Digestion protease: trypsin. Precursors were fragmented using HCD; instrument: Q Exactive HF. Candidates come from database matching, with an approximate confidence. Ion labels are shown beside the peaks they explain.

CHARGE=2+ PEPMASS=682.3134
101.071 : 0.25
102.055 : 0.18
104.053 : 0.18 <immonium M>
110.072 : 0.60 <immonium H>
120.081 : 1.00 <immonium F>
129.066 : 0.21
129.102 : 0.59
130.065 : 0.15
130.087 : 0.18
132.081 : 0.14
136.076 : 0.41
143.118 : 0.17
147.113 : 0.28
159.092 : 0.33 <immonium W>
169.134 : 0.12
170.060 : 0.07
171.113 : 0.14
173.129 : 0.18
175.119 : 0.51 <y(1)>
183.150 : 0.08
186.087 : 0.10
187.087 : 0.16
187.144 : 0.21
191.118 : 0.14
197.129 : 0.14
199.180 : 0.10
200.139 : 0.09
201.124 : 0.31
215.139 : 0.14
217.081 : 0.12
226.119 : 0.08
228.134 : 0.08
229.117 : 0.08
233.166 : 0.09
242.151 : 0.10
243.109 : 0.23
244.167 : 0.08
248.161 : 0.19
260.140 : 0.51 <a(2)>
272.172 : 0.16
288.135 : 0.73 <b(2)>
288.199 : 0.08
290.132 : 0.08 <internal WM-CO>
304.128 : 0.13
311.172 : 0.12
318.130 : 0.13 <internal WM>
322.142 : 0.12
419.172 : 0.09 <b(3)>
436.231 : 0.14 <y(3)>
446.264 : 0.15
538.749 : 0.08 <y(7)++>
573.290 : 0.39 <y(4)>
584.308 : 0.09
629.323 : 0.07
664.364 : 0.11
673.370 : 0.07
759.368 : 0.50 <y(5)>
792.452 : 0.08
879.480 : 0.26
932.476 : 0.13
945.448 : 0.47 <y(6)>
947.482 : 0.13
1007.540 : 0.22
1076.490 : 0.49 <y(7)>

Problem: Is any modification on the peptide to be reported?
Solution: No, nothing to report.

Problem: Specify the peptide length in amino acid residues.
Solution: 9 residues long.

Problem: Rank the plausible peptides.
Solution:
1) TWMWWHNFR (almost certain, 99%)

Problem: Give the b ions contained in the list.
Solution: b2 and b3.

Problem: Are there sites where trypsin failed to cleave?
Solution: None.

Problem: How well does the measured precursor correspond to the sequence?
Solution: With a calculated m/z of 682.3113, the error comes to +3.1 ppm.

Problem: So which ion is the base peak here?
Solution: That peak, m/z 120.081, is immonium F: the immonium ion of phenylalanine.